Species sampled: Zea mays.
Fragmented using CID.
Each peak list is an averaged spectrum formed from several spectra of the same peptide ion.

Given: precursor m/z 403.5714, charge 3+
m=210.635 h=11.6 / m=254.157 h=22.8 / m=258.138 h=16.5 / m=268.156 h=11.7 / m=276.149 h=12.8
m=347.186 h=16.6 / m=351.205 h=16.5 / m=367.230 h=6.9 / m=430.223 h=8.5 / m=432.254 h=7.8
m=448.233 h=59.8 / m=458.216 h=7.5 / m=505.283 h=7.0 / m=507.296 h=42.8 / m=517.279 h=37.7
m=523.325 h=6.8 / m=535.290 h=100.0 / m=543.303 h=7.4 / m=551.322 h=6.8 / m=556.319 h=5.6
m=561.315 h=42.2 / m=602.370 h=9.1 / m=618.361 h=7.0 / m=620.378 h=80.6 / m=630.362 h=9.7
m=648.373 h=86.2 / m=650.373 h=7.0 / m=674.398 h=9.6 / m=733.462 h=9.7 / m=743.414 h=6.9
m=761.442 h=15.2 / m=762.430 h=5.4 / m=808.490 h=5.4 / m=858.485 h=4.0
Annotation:
254.157	b2
258.138	y2-H2O
276.149	y2
347.186	y3
351.205	b3
430.223	y4-H2O
448.233	y4
507.296	a5
517.279	b5-H2O
535.290	b5
543.303	y5-H2O
556.319	y10++
561.315	y5
620.378	a6
630.362	b6-H2O
648.373	b6
674.398	y6
743.414	y7-H2O
858.485	y8
Peptide call: PRPPSLLTAEK
Reliability: 99%
Alternatives: none found
Mods: none | Intensity explained: 82% | Bonds covered: 8 of 10 | Stretches of unproven order: P4-S5, E10-K11